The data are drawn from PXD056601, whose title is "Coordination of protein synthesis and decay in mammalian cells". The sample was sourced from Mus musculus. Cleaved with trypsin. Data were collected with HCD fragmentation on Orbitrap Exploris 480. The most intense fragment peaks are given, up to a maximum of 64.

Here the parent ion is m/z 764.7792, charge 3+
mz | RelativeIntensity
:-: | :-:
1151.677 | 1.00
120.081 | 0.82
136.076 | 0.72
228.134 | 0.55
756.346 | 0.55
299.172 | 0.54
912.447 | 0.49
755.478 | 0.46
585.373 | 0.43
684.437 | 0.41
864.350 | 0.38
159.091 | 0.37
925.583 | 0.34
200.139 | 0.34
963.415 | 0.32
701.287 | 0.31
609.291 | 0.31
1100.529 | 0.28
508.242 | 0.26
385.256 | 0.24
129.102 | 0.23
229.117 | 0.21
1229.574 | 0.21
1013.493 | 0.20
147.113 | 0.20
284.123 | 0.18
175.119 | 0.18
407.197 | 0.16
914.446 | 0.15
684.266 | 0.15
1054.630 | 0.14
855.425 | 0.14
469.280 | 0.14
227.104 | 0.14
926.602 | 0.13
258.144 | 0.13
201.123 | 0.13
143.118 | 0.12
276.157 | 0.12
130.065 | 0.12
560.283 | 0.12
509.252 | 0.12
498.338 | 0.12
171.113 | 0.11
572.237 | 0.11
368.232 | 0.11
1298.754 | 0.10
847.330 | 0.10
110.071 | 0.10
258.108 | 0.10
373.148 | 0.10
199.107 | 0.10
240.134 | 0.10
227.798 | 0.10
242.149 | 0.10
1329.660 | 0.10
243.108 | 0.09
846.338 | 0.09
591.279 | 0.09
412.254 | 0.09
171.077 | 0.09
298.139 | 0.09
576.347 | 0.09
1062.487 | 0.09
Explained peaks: y1 175.119 | y3 385.256 | y4 498.338 | y5 585.373 | y6 684.437 | y7 755.478 | y9 925.583 | y10 1054.630 | y11 1151.677 | y11²⁺ 576.347 | y12 1298.754 | b2 228.134 | b3 299.172 | b4 412.254 | b5 469.280 | y3-NH3 368.232 | a2 200.139 | IG-CO internal 143.118 | IG internal 171.113 | PE-CO internal 199.107 | SL internal 201.123 | PE internal 227.104 | AVS-H2O internal 240.134 | IQ internal 242.149 | QN internal 243.108 | AVS internal 258.144 | PEG internal 284.123 | Imm-F 120.081
Match: NLAIGIGIQNFPEGLAVSLPLR (prob. 90%)
Formula: C105H174N28O29 | Monoisotopic mass: 2291.3002 Da | Precursor error: +6.8 ppm | Source protein: Zinc transporter ZIP11 (Slc39a11, Q8BWY7) | Position in protein: 232-253 | Species: Mus musculus | Observed mass: 2291.316 Da
Probable second peptide in the scan: WGEAGAEYVVESTGVFTTMEK/3 at m/z 764.35, with y1 147.113 | y2 276.157 | y3 407.197 | y4 508.242 | y5 609.291 | b7 701.287 | y7 855.425 | b8 864.350 | y8 912.447 | b9 963.415 | y9 1013.493 | b10 1062.487 | y10 1100.529 | y11 1229.574